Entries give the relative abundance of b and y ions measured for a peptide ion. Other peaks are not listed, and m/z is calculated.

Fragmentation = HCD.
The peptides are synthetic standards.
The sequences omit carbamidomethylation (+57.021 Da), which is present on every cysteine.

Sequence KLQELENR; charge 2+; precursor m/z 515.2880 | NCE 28
175.12 <40> [y1]
242.19 <140> [b2]
289.16 <260> [y2]
370.24 <60> [b3]
394.70 <60> [y6++]
418.20 <100> [y3]
451.24 <20> [y7++]
499.29 <40> [b4]
531.29 <170> [y4]
612.37 <30> [b5]
660.33 <320> [y5]
741.41 <130> [b6]
788.39 <999> [y6]
901.47 <809> [y7]

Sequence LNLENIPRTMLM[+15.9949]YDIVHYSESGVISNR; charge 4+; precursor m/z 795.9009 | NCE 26
175.12 <162> [y1]
228.13 <999> [b2]
289.16 <44> [y2]
341.22 <235> [b3]
376.19 <132> [y3]
470.26 <103> [b4]
489.28 <176> [y4]
584.30 <118> [b5]
588.35 <44> [y5]
591.82 <59> [b10++]
624.80 <294> [y11++]
645.37 <73> [y6]
674.34 <59> [y12++]
697.39 <73> [b6]
721.88 <59> [b12++]
730.88 <132> [y13++]
732.40 <191> [y7]
788.39 <88> [y14++]
828.74 <911> [y21+++]
861.44 <73> [y8]
866.43 <279> [y22+++]
904.45 <691> [y23+++]
917.47 <73> [b15++]
943.44 <103> [y16++]
947.46 <793> [y24+++]
948.47 <808> [y9]
950.54 <44> [b8]
964.81 <191> [b25+++]
985.16 <970> [y25+++]
999.98 <59> [y17++]
1023.17 <411> [y26+++]
1111.54 <338> [y10]
1117.06 <44> [b18++]
1248.60 <162> [y11]

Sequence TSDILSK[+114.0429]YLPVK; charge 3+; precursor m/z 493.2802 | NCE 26
147.11 <220> [y1]
189.09 <330> [b2]
228.66 <20> [y4++]
246.18 <50> [y2]
304.11 <250> [b3]
343.23 <999> [y3]
417.20 <250> [b4]
431.26 <160> [y6++]
456.32 <270> [y4]
474.78 <410> [y7++]
530.28 <140> [b5]
531.32 <360> [y8++]
587.86 <120> [y9++]
617.31 <40> [b6]
619.38 <529> [y5]
645.38 <410> [y10++]
688.89 <450> [y11++]
859.45 <40> [b7]
861.52 <90> [y6]
948.55 <370> [y7]
1022.52 <90> [b8]
1061.64 <160> [y8]
1135.60 <20> [b9]

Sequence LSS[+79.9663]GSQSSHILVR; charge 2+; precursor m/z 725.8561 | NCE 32
175.12 <490> [y1]
201.12 <100> [b2]
274.19 <270> [y2]
387.27 <709> [y3]
470.27 <130> [y8++]
513.79 <120> [y9++]
542.30 <519> [y10++]
637.41 <350> [y5]
724.45 <529> [y6]
811.48 <999> [y7]
939.54 <500> [y8]
1026.57 <260> [y9]
1064.44 <60> [b10]
1083.59 <639> [y10]
1250.59 <60> [y11]

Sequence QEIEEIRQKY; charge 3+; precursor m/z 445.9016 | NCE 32
182.08 <999> [y1]
258.11 <100> [b2]
297.67 <50> [y4++]
310.18 <180> [y2]
354.21 <460> [y5++]
371.19 <20> [b3]
418.73 <420> [y6++]
438.23 <40> [y3]
483.26 <919> [y7++]
513.76 <290> [b8++]
539.80 <400> [y8++]
577.81 <440> [b9++]
594.34 <370> [y4]
604.32 <30> [y9++]
707.42 <360> [y5]
836.46 <400> [y6]
965.51 <370> [y7]
1026.52 <20> [b8]

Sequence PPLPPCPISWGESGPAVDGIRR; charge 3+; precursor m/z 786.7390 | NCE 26
175.12 <67> [y1]
195.11 <79> [b2]
251.17 <561> [y4++]
308.20 <404> [b3]
308.68 <22> [y5++]
405.25 <67> [b4]
442.26 <22> [y8++]
470.77 <22> [y9++]
501.33 <67> [y4]
514.29 <157> [y10++]
662.33 <45> [b6]
700.36 <22> [y13++]
743.87 <22> [y14++]
759.39 <22> [b7]
848.94 <45> [y16++]
872.47 <22> [b8]
928.96 <34> [y17++]
959.50 <34> [b9]
977.48 <258> [y18++]
1026.01 <999> [y19++]
1082.55 <168> [y20++]
1092.55 <79> [b21++]
1131.08 <213> [y21++]
1145.58 <22> [b10]
1202.60 <11> [b11]
1331.65 <34> [b12]
1418.68 <11> [b13]
1475.70 <22> [b14]
1857.88 <101> [b18]

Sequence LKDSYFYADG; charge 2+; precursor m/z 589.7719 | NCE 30
191.07 <999> [y2]
242.19 <110> [b2]
262.10 <260> [y3]
357.21 <80> [b3]
377.69 <20> [b6++]
425.17 <120> [y4]
444.25 <60> [b4]
459.22 <30> [b7++]
494.74 <10> [b8++]
552.26 <20> [b9++]
572.24 <40> [y5]
607.31 <140> [b5]
754.38 <609> [b6]
917.44 <370> [b7]
988.48 <260> [b8]
1065.45 <30> [y9]

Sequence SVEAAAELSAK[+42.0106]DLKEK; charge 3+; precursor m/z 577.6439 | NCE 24
147.11 <10> [y1]
187.11 <140> [b2]
316.15 <30> [b3]
387.19 <10> [b4]
480.77 <10> [y8++]
537.31 <30> [y9++]
601.83 <40> [y10++]
637.35 <90> [y11++]
672.87 <160> [y12++]
708.39 <240> [y13++]
772.91 <999> [y14++]
873.50 <10> [y7]
960.54 <40> [y8]
1073.62 <20> [y9]
1202.66 <20> [y10]